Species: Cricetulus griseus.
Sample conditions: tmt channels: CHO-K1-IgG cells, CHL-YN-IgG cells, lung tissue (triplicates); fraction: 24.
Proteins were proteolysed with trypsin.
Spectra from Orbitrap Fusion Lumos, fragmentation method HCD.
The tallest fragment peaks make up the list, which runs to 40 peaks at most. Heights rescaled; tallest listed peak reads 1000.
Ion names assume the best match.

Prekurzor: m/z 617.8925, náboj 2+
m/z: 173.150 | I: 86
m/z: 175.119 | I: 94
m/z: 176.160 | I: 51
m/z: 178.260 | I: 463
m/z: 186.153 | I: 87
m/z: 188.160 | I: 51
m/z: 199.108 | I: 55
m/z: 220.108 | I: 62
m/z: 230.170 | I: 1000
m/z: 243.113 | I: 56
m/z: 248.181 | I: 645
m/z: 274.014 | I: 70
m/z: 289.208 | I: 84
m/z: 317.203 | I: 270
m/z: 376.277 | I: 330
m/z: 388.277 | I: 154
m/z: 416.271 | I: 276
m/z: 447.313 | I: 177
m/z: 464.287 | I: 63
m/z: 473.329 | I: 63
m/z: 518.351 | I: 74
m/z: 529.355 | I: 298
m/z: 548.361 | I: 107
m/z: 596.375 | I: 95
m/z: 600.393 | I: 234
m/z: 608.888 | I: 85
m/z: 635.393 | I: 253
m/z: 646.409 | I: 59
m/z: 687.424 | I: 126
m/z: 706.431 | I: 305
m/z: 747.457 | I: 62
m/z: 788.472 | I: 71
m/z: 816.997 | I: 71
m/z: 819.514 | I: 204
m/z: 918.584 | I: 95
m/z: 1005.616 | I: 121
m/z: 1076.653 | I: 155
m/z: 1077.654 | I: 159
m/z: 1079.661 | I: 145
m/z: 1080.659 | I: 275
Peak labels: cleaved tag 230.170 | y1 376.277 | y5 706.431 | b3 529.355 | b2 416.271 | b1 317.203 | y4 635.393 | b4 600.393 | y6 819.514 | y2 447.313 | a2 388.277 | b5 687.424 | y3 548.361 | y7 918.584 | precursor-H2O^2 608.888 | a1 289.208 | b6 788.472
Top candidate: [TMT6plex]-SVLASTAK[TMT6plex] (0.99)
Explained intensity: 57%
Backbone bonds with an ion: 7 of 7